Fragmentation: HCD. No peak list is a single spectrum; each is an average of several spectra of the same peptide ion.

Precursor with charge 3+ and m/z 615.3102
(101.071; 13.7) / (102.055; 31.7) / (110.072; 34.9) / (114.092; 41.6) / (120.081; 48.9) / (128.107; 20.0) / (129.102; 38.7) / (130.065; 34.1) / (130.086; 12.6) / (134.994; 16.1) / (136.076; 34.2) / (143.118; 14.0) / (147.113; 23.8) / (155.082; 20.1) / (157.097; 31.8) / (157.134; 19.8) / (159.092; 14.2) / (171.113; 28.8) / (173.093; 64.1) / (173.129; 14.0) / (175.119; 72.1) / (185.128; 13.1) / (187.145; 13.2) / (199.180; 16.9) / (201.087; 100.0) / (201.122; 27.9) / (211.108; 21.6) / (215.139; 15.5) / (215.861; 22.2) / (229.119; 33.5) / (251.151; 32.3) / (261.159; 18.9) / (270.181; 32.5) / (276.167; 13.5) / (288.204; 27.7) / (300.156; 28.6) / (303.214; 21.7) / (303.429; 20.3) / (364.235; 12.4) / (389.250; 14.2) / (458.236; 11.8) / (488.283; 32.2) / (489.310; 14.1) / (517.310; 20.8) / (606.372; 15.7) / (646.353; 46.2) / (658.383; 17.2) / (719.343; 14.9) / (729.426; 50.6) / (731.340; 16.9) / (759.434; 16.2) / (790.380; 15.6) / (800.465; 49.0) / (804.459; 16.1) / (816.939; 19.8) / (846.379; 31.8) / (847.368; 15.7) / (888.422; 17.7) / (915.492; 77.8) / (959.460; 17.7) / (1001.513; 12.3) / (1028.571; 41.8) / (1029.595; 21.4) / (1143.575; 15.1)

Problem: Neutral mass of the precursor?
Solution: 1842.909 Da, i.e. (m/z − 1.00728) × 3.

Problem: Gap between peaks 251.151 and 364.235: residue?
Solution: The interval measures 113.084 and matches leucine or isoleucine (L/I), residue mass 113.084.

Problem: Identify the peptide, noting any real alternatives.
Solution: LHIIEPM[Oxidation]GFAWDDKR
How sure: almost certain, 99%

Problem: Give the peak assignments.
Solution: [(102.055, "immonium E"), (110.072, "immonium H"), (120.081, "immonium F"), (159.092, "immonium W"), (175.119, "y1"), (251.151, "b2"), (303.214, "y2"), (364.235, "b3"), (719.343, "y5"), (790.380, "y6")]

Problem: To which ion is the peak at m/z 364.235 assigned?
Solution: The ion observed at m/z 364.235 is b3. It represents the first 3 residues (LHI), charge 1+.